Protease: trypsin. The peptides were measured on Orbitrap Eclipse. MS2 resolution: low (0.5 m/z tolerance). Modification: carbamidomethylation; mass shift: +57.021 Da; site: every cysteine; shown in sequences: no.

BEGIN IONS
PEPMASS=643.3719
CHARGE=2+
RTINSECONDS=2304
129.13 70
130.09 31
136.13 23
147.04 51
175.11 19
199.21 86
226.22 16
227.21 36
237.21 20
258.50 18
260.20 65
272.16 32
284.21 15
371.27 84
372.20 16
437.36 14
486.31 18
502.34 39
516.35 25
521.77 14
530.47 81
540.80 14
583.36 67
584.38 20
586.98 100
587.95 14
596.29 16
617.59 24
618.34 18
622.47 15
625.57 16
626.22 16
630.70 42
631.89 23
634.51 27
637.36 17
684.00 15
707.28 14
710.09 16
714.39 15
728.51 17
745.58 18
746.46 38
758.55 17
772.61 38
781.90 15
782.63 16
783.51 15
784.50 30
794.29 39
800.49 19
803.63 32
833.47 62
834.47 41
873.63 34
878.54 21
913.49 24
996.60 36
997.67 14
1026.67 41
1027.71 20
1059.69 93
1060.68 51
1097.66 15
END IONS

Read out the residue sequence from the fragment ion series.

The uncharged mass of the precursor at m/z 643.3719 (2+) is 1284.729 Da.

y ladder (C-terminus first), start = water + proton (19.018):
y1 147.04: +128.02 = K/Q
y2 260.20: +113.16 = L/I
y4 502.34: +242.14 = perhaps E + L/I, or K/Q + N (order unknown)
y5 617.59: +115.25 = D
y6 745.58: +127.99 = K/Q
y7 873.63: +128.05 = K/Q
y ion 1059.69: +186.06 = perhaps W, or A + D, or E + G, or S + V (order unknown)
Difference between MH+ and the last y ion: 226.05 = perhaps E + P, or L/I + L/I (order unknown)

b series, read from the N-terminus, starting from a proton (1.007):
b2 227.21: +226.20 = perhaps E + P, or L/I + L/I (order unknown)
b3 284.21: +57.00 = G
b ion 784.50: +500.29 = a stretch that the mass alone does not identify
b ion 1026.67: +242.17 = perhaps E + L/I, or K/Q + N (order unknown)
Last b ion to whole peptide (MH+, less water): 241.06 = perhaps K/Q + L/I (order unknown)

Between the cleavages of b 284.21 and y 873.63, by the precursor mass: 128.90 = E

Combined: <gap 226.20>GE(K/Q)(K/Q)D<gap 242.17>L(K/Q). These steps give only the mass of each gap. Each L may be isoleucine.

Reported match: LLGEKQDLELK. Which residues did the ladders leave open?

226.20 Da is LL, whose residues add up to 226.168.
242.17 Da is LE, whose residues add up to 242.127.
Whole peptide: calculated 1284.729 Da, measured 1284.729.

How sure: near certain
Labelled peaks: y1-H2O at 129.13 | y1 at 147.04 | a2 at 199.21 | b2 at 227.21 | y2 at 260.20 | b3 at 284.21 | y7++ at 437.36 | y4 at 502.34 | y9++ at 530.47 | y10++ at 586.98 | y5 at 617.59 | p-H2O++ at 634.51 | y6-NH3 at 728.51 | y6 at 745.58 | b7 at 784.50 | y7 at 873.63 | b9 at 1026.67 | b9 M+1 at 1027.71 | y9 at 1059.69 | y9 M+1 at 1060.68